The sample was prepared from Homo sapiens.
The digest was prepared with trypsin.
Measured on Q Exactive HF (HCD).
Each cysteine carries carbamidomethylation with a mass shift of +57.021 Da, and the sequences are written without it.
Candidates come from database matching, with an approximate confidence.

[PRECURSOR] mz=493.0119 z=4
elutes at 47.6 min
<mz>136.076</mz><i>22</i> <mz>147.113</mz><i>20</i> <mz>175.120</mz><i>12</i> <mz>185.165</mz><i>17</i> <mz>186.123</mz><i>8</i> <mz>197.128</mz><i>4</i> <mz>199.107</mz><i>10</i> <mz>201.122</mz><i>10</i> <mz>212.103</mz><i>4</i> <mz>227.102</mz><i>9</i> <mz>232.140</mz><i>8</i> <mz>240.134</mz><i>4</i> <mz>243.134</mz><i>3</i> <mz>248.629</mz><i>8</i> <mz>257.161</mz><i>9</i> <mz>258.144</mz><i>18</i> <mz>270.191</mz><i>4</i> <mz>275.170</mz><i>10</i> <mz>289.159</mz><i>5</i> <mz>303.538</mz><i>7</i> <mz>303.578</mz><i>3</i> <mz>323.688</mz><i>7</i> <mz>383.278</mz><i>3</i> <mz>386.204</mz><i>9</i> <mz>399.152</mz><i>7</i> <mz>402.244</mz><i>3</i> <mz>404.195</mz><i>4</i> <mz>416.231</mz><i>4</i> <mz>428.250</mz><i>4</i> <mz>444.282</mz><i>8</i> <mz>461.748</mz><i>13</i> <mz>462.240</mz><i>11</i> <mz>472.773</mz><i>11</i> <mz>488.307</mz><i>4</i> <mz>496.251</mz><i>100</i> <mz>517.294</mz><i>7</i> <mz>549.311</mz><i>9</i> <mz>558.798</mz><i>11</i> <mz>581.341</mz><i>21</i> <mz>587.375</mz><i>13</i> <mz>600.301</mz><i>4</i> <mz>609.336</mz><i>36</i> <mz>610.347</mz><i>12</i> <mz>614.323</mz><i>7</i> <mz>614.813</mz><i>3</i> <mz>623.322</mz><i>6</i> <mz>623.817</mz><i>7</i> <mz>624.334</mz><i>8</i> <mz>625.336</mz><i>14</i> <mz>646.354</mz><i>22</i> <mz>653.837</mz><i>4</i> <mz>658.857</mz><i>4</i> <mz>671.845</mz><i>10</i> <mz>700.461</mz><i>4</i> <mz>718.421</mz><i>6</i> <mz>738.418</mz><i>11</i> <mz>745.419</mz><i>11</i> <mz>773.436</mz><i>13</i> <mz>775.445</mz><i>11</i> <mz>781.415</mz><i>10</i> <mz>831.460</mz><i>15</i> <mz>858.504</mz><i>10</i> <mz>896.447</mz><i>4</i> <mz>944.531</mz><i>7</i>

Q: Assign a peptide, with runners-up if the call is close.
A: EDLRLPEGDLGKEIEQK [0.99]

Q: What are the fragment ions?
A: 147.113 -> y1+ | 186.123 -> internal GK | 199.107 -> internal PE-CO | 227.102 -> internal PE | 243.134 -> internal EI | 248.629 -> b4-H2O++ | 257.161 -> y2-H2O+ | 258.144 -> y2-NH3+ | 270.191 -> internal LR | 275.170 -> y2+ | 383.278 -> internal LRL | 386.204 -> y3-H2O+ | 399.152 -> internal PEGD | 416.231 -> y7++ | 428.250 -> internal LGKE | 472.773 -> y8++ | 496.251 -> b4-H2O+ | 517.294 -> y4+ | 558.798 -> y10++ | 609.336 -> b5-H2O+ | 623.322 -> y11++ | 653.837 -> b12-NH3++ | 671.845 -> y12++ | 831.460 -> y7+ | 944.531 -> y8+

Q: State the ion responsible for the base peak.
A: m/z 496.251 = b4-H2O+; the first 4 residues (EDLR), charge 1+ after loss of water.

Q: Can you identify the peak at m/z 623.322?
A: At m/z 623.322 the ion is y11++, which denotes the last 11 residues (EGDLGKEIEQK), charge 2+.

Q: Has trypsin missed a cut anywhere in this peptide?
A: 2, on the C-terminal side of R4 and K12.